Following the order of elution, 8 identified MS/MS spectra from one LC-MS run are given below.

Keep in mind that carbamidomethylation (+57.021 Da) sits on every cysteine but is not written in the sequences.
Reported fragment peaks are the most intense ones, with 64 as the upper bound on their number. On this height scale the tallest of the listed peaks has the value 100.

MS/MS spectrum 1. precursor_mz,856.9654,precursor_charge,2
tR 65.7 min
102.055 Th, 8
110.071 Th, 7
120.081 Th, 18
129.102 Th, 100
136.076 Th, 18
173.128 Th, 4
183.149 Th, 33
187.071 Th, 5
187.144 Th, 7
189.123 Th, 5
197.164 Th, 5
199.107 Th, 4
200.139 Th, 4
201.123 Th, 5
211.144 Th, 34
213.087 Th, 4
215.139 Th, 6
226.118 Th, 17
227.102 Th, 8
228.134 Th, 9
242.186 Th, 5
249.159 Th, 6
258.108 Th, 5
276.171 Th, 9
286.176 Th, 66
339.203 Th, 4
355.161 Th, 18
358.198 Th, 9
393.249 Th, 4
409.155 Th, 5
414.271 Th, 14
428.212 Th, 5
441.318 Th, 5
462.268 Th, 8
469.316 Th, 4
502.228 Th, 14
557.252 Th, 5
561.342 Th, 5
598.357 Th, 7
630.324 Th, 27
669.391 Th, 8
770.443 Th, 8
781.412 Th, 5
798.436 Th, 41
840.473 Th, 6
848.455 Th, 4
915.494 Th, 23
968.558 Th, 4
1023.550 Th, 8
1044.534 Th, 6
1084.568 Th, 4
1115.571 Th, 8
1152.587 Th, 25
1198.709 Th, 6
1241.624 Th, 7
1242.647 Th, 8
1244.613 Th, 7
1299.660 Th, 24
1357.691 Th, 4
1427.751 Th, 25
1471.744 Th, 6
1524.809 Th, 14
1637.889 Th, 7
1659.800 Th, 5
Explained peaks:
189.123 → y(2) +IG
286.176 → y(3) +P
414.271 → y(4) +K
561.342 → y(5) +F
915.494 → y(8) +PQE
1044.534 → y(9) +E
1115.571 → y(10) +A
1244.613 → y(11) +E
1357.691 → y(12) +L
1471.744 → y(13) +N
242.186 → b(2) +KI
469.316 → b(4) +NL
598.357 → b(5) +E
669.391 → b(6) +A
798.436 → b(7) +E
1023.550 → b(9) +PQ
1152.587 → b(10) +E
1299.660 → b(11) +F
1427.751 → b(12) +K
1524.809 → b(13) +P
1637.889 → b(14) +I
339.203 → b(3)-NH3
781.412 → b(7)-NH3
441.318 → a(4)
770.443 → a(7)
848.455 → prec-NH3++
183.149 → int PI-CO
199.107 → int EP-CO
200.139 → int IN-CO
211.144 → int PI
226.118 → int PQ
227.102 → int EP
228.134 → int IN
258.108 → int QE
276.171 → int FK
355.161 → int EPQ
428.212 → int NLEA
502.228 → int PQEF
630.324 → int PQEFK
102.055 → immonium E
120.081 → immonium F
Best hit: KINLEAEPQEFKPIG
How sure: 99%
Modifications: none; Calculated monoisotopic mass: 1711.9145 Da; Precursor error: +1.0 ppm; Explained intensity: 70%

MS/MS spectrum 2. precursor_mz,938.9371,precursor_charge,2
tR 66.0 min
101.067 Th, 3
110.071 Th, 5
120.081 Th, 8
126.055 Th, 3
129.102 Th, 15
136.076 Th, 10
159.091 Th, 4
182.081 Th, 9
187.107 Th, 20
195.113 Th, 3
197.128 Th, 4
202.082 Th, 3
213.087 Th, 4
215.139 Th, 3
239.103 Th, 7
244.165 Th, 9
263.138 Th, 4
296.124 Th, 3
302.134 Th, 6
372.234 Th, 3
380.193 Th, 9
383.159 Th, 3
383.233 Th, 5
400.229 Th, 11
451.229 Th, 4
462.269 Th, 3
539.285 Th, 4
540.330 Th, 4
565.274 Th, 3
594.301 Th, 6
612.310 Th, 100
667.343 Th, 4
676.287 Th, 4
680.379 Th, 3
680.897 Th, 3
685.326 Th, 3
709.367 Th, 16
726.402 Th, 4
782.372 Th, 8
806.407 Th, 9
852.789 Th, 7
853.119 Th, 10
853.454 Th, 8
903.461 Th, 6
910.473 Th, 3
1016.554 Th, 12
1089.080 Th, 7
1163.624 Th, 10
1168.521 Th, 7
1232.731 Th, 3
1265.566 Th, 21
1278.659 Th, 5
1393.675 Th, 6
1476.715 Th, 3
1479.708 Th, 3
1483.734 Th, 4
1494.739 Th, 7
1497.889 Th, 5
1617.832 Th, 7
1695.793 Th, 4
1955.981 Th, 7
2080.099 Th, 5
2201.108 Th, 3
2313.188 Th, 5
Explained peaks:
182.081 → y(1) +Y
239.103 → y(2) +G
296.124 → y(3) +G
383.159 → y(4) +S
1168.521 → y(11)
1265.566 → y(12) +P
400.229 → b(4)
612.310 → b(6) +PD
709.367 → b(7) +P
806.407 → b(8) +P
903.461 → b(9) +P
1016.554 → b(10) +L
1163.624 → b(11) +F
1278.659 → b(12) +D
1393.675 → b(13) +D
1494.739 → b(14) +T
1695.793 → b(17) +SGG
594.301 → b(6)-H2O
1476.715 → b(14)-H2O
782.372 → b(15)-H2O++
372.234 → a(4)
195.113 → int PP
202.082 → int SGG
213.087 → int PD
667.343 → int PPPLFD
120.081 → immonium F
136.076 → immonium Y
Best hit: TRAAPDPPPLFDDTSGGY
How sure: 99%
Modifications: none; Calculated monoisotopic mass: 1875.8639 Da; Precursor error: -2.3 ppm; Explained intensity: 59%

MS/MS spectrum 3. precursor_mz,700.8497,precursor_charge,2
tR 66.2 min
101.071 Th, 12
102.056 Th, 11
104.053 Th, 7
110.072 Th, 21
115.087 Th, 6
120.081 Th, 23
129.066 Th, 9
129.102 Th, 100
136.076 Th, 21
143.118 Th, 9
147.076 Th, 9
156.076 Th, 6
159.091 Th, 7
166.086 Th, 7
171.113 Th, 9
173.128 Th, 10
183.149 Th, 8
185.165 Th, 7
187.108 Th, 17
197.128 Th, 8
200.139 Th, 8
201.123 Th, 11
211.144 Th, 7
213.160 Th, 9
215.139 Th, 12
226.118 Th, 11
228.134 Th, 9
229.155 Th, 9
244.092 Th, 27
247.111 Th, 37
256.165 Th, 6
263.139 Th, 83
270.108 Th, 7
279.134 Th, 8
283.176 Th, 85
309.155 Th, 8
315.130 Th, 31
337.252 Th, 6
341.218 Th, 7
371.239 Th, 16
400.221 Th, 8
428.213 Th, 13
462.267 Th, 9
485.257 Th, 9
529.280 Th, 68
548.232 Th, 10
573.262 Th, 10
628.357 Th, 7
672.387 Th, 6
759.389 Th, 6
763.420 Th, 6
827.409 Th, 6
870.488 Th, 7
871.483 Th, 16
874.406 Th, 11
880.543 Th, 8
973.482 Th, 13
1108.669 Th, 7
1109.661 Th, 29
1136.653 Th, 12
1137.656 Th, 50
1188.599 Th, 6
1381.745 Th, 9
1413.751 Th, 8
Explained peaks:
247.111 → y(2) +PM
529.280 → y(5) +PGK
759.389 → y(7) +MV
973.482 → y(9) +VD
244.092 → b(3) +GDA
315.130 → b(4) +A
428.213 → b(5) +I
400.221 → a(5)
256.165 → int AAI
283.176 → int PGK
104.053 → immonium M
Best hit: GDAAIVDMVPGKPM
How sure: 99%
Modifications: none; Calculated monoisotopic mass: 1399.6840 Da; Precursor error: +0.6 ppm; Explained intensity: 29%

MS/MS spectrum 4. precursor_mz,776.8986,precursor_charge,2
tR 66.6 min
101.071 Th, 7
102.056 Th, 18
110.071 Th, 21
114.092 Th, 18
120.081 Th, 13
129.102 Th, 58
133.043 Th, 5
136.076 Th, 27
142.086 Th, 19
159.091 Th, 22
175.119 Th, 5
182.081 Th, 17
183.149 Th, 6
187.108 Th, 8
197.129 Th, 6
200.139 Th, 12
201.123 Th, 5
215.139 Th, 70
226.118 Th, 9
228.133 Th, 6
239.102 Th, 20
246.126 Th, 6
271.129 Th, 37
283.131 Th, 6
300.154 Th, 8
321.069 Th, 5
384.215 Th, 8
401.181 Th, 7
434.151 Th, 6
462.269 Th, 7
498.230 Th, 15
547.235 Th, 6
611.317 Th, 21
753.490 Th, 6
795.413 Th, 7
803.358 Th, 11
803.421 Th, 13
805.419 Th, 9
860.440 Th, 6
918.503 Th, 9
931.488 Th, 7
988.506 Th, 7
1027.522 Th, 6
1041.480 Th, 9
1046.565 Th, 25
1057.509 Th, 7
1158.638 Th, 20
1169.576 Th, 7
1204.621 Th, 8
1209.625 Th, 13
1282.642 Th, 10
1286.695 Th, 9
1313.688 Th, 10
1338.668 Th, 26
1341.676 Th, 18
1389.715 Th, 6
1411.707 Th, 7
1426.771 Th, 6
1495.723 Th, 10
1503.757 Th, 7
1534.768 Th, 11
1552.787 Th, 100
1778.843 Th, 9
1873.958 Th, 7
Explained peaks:
182.081 → y(1) +Y
239.102 → y(2) +G
1041.480 → y(9)
1169.576 → y(10) +K
1411.707 → y(12) +EI
142.086 → b(1) +(ac)-V
271.129 → b(2) +E
384.215 → b(3) +I
753.490 → b(6) +KKI
114.092 → a(1)
1552.787 → prec
434.151 → int ICC
547.235 → int ICCI
102.056 → immonium E
133.043 → immonium C(cam)
136.076 → immonium Y
Best hit: (ac)-VEIKKICCIGAGY
How sure: 99%
Modifications: acetylation on the N-terminus; Calculated monoisotopic mass: 1551.7789 Da; Precursor error: +2.4 ppm; Explained intensity: 34%

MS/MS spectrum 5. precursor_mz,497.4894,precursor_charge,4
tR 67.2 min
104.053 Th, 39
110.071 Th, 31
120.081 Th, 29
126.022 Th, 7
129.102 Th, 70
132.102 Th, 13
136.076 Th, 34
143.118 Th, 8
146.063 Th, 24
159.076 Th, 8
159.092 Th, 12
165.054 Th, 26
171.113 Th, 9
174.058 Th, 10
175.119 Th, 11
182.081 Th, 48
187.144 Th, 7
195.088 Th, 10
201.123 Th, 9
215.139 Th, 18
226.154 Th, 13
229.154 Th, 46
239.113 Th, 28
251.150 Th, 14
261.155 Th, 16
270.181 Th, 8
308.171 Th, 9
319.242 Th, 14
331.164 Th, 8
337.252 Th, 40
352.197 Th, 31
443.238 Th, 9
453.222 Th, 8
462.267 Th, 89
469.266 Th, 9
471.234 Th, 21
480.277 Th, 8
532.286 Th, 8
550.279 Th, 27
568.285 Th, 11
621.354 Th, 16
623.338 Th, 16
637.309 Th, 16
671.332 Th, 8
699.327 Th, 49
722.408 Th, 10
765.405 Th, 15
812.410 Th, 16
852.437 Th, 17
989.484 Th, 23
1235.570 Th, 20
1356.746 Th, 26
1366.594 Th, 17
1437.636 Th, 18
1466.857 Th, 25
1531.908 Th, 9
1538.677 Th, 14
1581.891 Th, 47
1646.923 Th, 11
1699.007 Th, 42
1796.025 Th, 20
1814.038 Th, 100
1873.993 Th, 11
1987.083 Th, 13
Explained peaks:
175.119 → y(1) +R
453.222 → y(3) +FM
550.279 → y(4) +P
637.309 → y(5) +S
765.405 → y(6) +K
852.437 → y(7) +S
989.484 → y(8) +H
1235.570 → y(10) +MD
1366.594 → y(11) +M
1538.677 → y(13) +TA
239.113 → b(2) +TH
352.197 → b(3) +L
1437.636 → b(13)
532.286 → b(5)-H2O
104.053 → immonium M
110.071 → immonium H
120.081 → immonium F
Best hit: THLPTAMMDHSKSPFMR
How sure: 99%
Modifications: none; Calculated monoisotopic mass: 1985.9274 Da; Precursor error: +0.6 ppm; Explained intensity: 25%

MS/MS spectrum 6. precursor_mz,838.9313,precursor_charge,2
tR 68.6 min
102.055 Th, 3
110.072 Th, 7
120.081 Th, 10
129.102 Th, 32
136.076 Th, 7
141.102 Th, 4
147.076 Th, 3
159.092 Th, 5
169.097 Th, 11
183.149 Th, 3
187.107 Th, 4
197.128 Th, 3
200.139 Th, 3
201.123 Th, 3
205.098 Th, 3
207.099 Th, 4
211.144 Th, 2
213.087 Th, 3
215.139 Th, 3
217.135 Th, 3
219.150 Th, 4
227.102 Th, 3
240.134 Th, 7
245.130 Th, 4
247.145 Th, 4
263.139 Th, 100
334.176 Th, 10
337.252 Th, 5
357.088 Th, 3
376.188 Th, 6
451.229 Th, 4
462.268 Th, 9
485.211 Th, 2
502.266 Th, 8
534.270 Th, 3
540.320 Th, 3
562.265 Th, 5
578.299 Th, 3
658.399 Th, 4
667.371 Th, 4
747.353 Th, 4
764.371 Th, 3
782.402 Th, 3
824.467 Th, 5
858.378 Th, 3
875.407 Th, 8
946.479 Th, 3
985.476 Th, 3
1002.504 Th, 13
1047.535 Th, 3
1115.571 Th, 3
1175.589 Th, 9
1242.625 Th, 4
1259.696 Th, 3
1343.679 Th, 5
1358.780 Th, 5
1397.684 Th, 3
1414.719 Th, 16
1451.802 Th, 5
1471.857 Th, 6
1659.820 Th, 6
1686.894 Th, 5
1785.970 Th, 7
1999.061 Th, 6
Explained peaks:
263.139 → y(2) +PF
334.176 → y(3) +A
502.266 → y(5) +PA
875.407 → y(8) +MNQ
658.399 → b(6)
1047.535 → b(10)
1175.589 → b(11) +Q
1343.679 → b(13) +PA
1414.719 → b(14) +A
245.130 → y(2)-H2O
858.378 → y(8)-NH3
1397.684 → b(14)-NH3
141.102 → int PA-CO
169.097 → int PA
200.139 → int AK
240.134 → int PAA
120.081 → immonium F
Best hit: TAKPFLGSMNQPAAPF
How sure: 90%
Modifications: none; Calculated monoisotopic mass: 1675.8392 Da; Precursor error: +5.3 ppm; Explained intensity: 48%
Apparently also in the isolation window: FVEWIPNNVKTAVC [z=2] - b(2) 247.145, b(3) 376.188, b(4) 562.265, y(5) 578.299, y(9) 1002.504

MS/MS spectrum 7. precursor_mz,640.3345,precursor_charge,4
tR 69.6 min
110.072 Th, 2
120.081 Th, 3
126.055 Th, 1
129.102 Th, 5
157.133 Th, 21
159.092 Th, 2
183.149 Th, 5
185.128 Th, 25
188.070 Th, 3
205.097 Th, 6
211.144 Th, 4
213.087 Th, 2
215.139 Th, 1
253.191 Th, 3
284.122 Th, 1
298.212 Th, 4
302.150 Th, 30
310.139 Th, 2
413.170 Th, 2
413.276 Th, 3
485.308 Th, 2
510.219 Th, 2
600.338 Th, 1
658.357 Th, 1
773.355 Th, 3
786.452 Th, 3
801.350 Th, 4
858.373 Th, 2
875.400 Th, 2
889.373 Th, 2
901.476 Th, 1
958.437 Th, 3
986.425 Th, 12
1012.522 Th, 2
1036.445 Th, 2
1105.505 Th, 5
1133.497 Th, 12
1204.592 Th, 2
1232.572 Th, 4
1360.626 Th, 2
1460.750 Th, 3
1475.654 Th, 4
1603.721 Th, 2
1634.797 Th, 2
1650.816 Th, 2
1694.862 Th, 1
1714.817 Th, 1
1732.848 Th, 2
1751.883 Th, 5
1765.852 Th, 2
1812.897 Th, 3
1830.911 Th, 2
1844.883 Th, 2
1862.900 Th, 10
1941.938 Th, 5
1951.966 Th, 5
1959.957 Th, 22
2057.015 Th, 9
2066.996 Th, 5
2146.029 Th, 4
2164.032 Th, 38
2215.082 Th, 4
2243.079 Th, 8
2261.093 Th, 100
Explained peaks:
205.097 → y(1) +W
302.150 → y(2) +P
658.357 → y(5) +KVE
786.452 → y(6) +K
901.476 → y(7) +D
1460.750 → y(12)
1694.862 → y(14) +PH
1751.883 → y(15) +G
1951.966 → y(17) +AE
2066.996 → y(18) +D
2164.032 → y(19) +P
2261.093 → y(20) +P
185.128 → b(2) +AL
298.212 → b(3) +L
2146.029 → y(19)-H2O
2243.079 → y(20)-H2O
157.133 → a(2)
183.149 → int LP-CO
211.144 → int LP
213.087 → int PD
284.122 → int PDA
310.139 → int PPD
485.308 → int KKVE
510.219 → int PPDAE
110.072 → immonium H
120.081 → immonium F
159.092 → immonium W
Best hit: ALLPPDAEGPHGQFVQDKKVEPW
How sure: 99%
Modifications: none; Calculated monoisotopic mass: 2557.2965 Da; Precursor error: +4.8 ppm; Explained intensity: 66%

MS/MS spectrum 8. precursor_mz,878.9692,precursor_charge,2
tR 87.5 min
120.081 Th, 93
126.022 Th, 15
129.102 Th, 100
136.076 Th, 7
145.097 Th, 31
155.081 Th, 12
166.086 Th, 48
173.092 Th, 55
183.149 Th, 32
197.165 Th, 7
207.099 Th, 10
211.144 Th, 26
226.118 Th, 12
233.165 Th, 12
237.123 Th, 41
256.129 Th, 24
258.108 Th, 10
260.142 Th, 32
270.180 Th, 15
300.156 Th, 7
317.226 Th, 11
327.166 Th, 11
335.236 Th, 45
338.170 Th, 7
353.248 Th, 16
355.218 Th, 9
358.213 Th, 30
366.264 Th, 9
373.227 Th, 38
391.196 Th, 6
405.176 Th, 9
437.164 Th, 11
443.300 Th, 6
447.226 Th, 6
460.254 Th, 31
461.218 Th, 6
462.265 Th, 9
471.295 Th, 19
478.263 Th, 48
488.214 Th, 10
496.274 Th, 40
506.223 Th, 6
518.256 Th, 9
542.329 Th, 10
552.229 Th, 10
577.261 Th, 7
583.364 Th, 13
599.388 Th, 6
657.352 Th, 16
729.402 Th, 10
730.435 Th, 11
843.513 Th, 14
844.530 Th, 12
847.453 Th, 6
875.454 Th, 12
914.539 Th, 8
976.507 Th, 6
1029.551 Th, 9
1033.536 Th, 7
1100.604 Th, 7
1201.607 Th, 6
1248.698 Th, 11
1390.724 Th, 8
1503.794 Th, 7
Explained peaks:
166.086 → y(1) +F
237.123 → y(2) +A
338.170 → y(3) +T
260.142 → b(2) +MK
373.227 → b(3) +L
583.364 → b(5) +PI
730.435 → b(6) +F
843.513 → b(7) +I
1100.604 → b(10) +ADA
391.196 → y(4)-H2O
355.218 → b(3)-H2O
1503.794 → b(14)-NH3
258.108 → int ADA
300.156 → int IAD
358.213 → int PIF
405.176 → int ADAF
447.226 → int FIAD
471.295 → int LPIF
542.329 → int PIFIA
120.081 → immonium F
Best hit: MKLPIFIADAFTATAF
How sure: 99%
Modifications: none; Calculated monoisotopic mass: 1755.9270 Da; Precursor error: -1.8 ppm; Explained intensity: 35%

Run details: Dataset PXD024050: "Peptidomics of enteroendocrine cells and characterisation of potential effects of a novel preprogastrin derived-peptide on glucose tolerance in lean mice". The sample was prepared from Mus musculus. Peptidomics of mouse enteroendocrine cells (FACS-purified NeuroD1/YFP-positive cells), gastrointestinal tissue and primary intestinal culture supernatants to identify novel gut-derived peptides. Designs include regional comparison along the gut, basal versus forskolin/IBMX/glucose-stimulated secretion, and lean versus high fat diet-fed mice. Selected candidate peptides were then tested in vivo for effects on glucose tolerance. FACS-sorted cells or tissue homogenised in 6 M guanidine HCl, 80% acetonitrile precipitation, HLB µElution SPE, reduction and alkylation; nano-flow LC-MS/MS on Q Exactive Plus, data-dependent acquisition, PEAKS identification. Keep in mind that nobody digested this sample with a protease before measuring it.